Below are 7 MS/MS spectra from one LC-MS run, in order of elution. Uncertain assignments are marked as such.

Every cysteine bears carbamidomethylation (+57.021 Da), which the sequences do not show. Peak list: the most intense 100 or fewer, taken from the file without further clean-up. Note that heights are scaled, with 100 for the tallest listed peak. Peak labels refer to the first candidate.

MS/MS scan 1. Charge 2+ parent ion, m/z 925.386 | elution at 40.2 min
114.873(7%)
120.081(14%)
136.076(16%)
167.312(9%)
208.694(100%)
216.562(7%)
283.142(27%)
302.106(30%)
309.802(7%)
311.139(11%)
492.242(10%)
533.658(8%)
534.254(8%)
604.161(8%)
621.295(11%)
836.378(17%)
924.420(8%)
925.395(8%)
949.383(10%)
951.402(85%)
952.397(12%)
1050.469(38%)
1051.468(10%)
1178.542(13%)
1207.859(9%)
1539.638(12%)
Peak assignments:
| m/z | ion |
|---|---|
| 492.242 | y4 |
| 836.378 | y8 |
| 951.402 | y9 +N[Deamidated] |
| 1050.469 | y10 +V |
| 1178.542 | y11 +Q |
| 1539.638 | y14 +SNC |
| 311.139 | b2 +FY |
| 283.142 | a2 |
| 120.081 | immonium F |
| 136.076 | immonium Y |
| 952.397 | y9 13C |
| 1051.468 | y10 13C |
Possible peptides:
* FYSNCQVN[Deamidated]GSAEETSR	0.90
Chemical formula: C75H112N22O31S; Bond coverage: 6 of 15

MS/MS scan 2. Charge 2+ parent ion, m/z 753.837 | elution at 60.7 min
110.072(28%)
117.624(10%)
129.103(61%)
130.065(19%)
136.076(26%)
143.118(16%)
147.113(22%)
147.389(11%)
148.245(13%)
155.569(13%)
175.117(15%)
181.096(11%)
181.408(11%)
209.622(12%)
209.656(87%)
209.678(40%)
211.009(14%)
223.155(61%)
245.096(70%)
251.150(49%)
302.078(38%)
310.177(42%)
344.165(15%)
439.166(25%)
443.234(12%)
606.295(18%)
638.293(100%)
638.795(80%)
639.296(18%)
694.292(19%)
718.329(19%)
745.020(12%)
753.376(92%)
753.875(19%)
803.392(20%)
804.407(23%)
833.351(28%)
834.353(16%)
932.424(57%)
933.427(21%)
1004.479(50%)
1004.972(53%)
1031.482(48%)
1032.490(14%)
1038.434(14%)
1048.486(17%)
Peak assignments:
| m/z | ion |
|---|---|
| 147.113 | y1 +K |
| 310.177 | y2 +Y |
| 718.329 | y5 +NMY |
| 833.351 | y6 +D |
| 932.424 | y7 +V |
| 1031.482 | y8 +V |
| 638.293 | y10++ +PM[Oxidation] |
| 129.103 | y1-H2O |
| 606.295 | y10-CH4SO++ |
| 344.165 | int(PM[Oxidation]V) |
| 443.234 | int(PM[Oxidation]VV) |
| 136.076 | immonium Y |
| 638.795 | y10++ 13C |
| 639.296 | y10++ 13C2 |
| 834.353 | y6 13C |
| 933.427 | y7 13C |
| 1032.490 | y8 13C |
Possible peptides:
* ETPM[Oxidation]VVDNMYYK with an M+1 precursor	0.99
Chemical formula: C66H100N14O22S2; Bond coverage: 7 of 11

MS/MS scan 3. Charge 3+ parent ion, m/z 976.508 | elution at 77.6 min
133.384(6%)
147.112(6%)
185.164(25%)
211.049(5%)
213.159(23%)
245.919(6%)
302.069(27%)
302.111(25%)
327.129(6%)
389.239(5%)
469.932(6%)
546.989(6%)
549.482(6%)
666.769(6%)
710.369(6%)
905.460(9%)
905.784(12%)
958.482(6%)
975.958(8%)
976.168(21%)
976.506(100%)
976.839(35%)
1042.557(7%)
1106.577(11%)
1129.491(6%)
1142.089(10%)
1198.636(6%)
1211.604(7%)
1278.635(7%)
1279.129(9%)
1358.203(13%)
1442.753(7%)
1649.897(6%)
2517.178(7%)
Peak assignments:
| m/z | ion |
|---|---|
| 147.112 | y1 +K |
| 389.239 | y3 +IE |
| 1106.577 | y19++ |
| 1142.089 | y20++ +A |
| 1198.636 | y21++ +L |
| 1278.635 | y22++ +C |
| 213.159 | b2 +IV |
| 185.164 | a2 |
| 976.168 | precursor+++ |
| 976.506 | precursor+++ 13C |
| 976.839 | precursor+++ 13C2 |
| 1279.129 | y22++ 13C |
Possible peptides:
* IVSACLAEGHETYVLQRPEIGVDIEK with an M+1 precursor	0.90
Chemical formula: C128H208N34O42S; Bond coverage: 7 of 25

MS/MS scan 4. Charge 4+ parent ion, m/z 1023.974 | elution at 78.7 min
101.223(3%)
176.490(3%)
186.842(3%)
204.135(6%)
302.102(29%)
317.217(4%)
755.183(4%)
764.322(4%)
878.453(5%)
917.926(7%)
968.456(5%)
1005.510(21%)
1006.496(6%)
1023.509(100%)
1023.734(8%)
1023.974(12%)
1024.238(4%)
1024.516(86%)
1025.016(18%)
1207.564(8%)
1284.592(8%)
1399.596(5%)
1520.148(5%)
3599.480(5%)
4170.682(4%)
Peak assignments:
| m/z | ion |
|---|---|
| 204.135 | y2 +KG |
| 317.217 | y3 +I |
| 1284.592 | y11 |
| 1207.564 | b10 |
| 917.926 | b15++ |
| 968.456 | b16++ +T |
Possible peptides:
* RPTAQQCLDHPWMNVTTQNDAENVDDQMNNLHIKG with an M+2 precursor	0.55
* something else	0.45

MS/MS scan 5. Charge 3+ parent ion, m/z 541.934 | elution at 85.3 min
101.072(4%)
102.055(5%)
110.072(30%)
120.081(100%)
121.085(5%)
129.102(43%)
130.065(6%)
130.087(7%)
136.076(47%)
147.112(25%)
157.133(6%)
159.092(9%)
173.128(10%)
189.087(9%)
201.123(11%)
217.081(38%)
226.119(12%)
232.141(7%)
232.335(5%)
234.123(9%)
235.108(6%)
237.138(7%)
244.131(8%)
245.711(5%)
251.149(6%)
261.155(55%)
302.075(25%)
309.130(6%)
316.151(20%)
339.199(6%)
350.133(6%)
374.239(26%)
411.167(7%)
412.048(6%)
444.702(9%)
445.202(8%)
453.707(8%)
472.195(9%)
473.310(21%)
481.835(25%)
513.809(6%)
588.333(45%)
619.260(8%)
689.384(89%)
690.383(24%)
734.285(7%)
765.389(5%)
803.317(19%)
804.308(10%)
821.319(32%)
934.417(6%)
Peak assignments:
| m/z | ion |
|---|---|
| 147.112 | y1 +K |
| 261.155 | y2 +N |
| 374.239 | y3 +L |
| 473.310 | y4 +V |
| 588.333 | y5 +D |
| 689.384 | y6 +T |
| 309.130 | b3 +GNH |
| 472.195 | b4 +Y |
| 619.260 | b5 +F |
| 734.285 | b6 +D |
| 821.319 | b7 +S |
| 411.167 | b7++ |
| 934.417 | b8 +L |
| 129.102 | y1-H2O |
| 130.087 | y1-NH3 |
| 244.131 | y2-NH3 |
| 803.317 | b7-H2O |
| 173.128 | int(SL-CO) |
| 189.087 | int(TD-CO) |
| 201.123 | int(SL) |
| 217.081 | int(TD) |
| 316.151 | int(DSL) |
| 350.133 | int(FDS) |
| 110.072 | immonium H |
| 120.081 | immonium F |
| 136.076 | immonium Y |
| 121.085 | immonium F 13C |
| 690.383 | y6 13C |
Possible peptides:
* GNHYFDSLTDVLNK with an M+1 precursor	0.99
Chemical formula: C72H107N19O24; Bond coverage: 11 of 13

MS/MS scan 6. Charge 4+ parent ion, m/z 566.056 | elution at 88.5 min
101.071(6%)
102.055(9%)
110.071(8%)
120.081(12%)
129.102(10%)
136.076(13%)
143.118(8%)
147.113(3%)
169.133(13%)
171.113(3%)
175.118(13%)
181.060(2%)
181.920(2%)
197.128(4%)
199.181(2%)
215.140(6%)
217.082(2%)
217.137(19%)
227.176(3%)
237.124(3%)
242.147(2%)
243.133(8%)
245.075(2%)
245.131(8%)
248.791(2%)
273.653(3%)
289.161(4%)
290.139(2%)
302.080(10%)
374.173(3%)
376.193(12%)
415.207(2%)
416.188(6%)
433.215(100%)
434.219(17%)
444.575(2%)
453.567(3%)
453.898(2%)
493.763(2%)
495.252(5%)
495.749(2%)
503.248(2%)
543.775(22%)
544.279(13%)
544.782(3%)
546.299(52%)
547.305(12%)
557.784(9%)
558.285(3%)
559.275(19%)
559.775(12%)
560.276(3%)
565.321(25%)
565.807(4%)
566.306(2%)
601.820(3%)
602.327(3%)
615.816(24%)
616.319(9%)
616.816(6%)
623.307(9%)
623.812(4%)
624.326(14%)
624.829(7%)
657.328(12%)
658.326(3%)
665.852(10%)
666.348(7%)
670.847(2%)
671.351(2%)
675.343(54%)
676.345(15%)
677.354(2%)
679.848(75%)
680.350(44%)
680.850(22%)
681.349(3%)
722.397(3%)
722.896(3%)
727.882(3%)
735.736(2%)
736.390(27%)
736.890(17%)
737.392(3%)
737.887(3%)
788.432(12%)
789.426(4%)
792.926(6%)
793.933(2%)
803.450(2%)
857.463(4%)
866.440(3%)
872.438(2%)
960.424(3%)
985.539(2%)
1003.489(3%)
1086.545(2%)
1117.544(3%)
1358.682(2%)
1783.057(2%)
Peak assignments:
| m/z | ion |
|---|---|
| 175.118 | y1 +R |
| 289.161 | y2 +N |
| 376.193 | y3 +S |
| 433.215 | y4 +G |
| 546.299 | y5 +L |
| 273.653 | y5++ |
| 675.343 | y6 +E |
| 788.432 | y7 +L |
| 245.131 | b2 +IM |
| 374.173 | b3 +E |
| 866.440 | b7 |
| 1003.489 | b8 +H |
| 1117.544 | b9 +N |
| 559.275 | b9++ |
| 615.816 | b10++ +L |
| 1358.682 | b11 +Q |
| 679.848 | b11++ |
| 453.567 | b11+++ |
| 736.390 | b12++ +I |
| 792.926 | b13++ +L |
| 857.463 | b14++ +E |
| 415.207 | y4-H2O |
| 416.188 | y4-NH3 |
| 657.328 | y6-H2O |
| 670.847 | b11-H2O++ |
| 727.882 | b12-NH3++ |
| 217.137 | a2 |
| 143.118 | int(LG-CO) |
| 171.113 | int(LG) |
| 199.181 | int(IL-CO) |
| 215.140 | int(EI-CO) |
| 227.176 | int(IL) |
| 242.147 | int(LQ) |
| 243.133 | int(EI) |
| 101.071 | immonium Q |
| 102.055 | immonium E |
| 110.071 | immonium H |
| 434.219 | y4 13C |
| 453.898 | b11+++ 13C |
| 547.305 | y5 13C |
| 559.775 | b9++ 13C |
| 560.276 | b9++ 13C2 |
| 616.319 | b10++ 13C |
| 616.816 | b10++ 13C2 |
| 671.351 | b11-H2O++ 13C |
| 676.345 | y6 13C |
| 677.354 | y6 13C2 |
| 680.350 | b11++ 13C |
| 680.850 | b11++ 13C2 |
| 681.349 | b11++ 13C3 |
| 736.890 | b12++ 13C |
| 737.392 | b12++ 13C2 |
| 737.887 | b12++ 13C3 |
Possible peptides:
* IMEIEHLHNLQILELGSNR with an M+2 precursor	0.99
Chemical formula: C98H163N29O30S; Bond coverage: 14 of 18; Protein's organism: Arabidopsis thaliana

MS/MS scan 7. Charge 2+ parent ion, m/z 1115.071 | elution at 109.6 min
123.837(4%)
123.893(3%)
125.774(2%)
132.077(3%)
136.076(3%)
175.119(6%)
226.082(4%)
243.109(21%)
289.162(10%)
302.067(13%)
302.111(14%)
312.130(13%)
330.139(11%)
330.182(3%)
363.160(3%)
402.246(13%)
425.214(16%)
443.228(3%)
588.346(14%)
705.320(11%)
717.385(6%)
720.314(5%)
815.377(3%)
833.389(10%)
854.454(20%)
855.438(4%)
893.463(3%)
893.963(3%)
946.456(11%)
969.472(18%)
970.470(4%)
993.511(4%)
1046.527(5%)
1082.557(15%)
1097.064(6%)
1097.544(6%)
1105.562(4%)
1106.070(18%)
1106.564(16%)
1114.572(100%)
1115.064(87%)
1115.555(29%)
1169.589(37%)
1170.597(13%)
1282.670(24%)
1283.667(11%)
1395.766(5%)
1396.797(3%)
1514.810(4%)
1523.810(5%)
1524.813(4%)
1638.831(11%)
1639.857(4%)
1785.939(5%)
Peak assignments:
| m/z | ion |
|---|---|
| 175.119 | y1 +R |
| 289.162 | y2 +N |
| 402.246 | y3 +I |
| 588.346 | y5 +SV |
| 717.385 | y6 +E |
| 854.454 | y7 +H |
| 969.472 | y8 +D |
| 1082.557 | y9 +L |
| 1169.589 | y10 +S |
| 1282.670 | y11 +L |
| 1395.766 | y12 +L |
| 1523.810 | y13 +Q |
| 1638.831 | y14 +D |
| 1785.939 | y15 +F |
| 893.463 | y15++ |
| 993.511 | y17++ +SL |
| 243.109 | b2 +NQ |
| 330.139 | b3 +S |
| 443.228 | b4 +L |
| 705.320 | b6 +FD |
| 833.389 | b7 +Q |
| 946.456 | b8 +L |
| 226.082 | b2-NH3 |
| 312.130 | b3-H2O |
| 425.214 | b4-H2O |
| 815.377 | b7-H2O |
| 1105.562 | precursor-H2O++ |
| 1106.070 | precursor-NH3++ |
| 1114.572 | precursor++ |
| 893.963 | y15++ 13C |
| 970.470 | y8 13C |
| 1106.564 | precursor-NH3++ 13C |
| 1170.597 | y10 13C |
| 1283.667 | y11 13C |
| 1524.813 | y13 13C |
Possible peptides:
* NQSLFDQLLSLDHESVINR with an M+1 precursor	0.99
Chemical formula: C96H154N28O33; Bond coverage: 16 of 18

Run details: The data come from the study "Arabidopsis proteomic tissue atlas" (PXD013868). The sample was prepared from Arabidopsis thaliana. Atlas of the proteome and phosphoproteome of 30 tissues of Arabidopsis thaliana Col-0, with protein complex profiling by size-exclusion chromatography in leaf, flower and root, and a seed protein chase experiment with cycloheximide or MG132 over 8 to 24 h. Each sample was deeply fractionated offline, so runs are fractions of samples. Sample conditions: strain: Columbia-0; genotype: wild type. Proteolysis was carried out with trypsin. MS instrument: Q Exactive HF | fragmentation: HCD.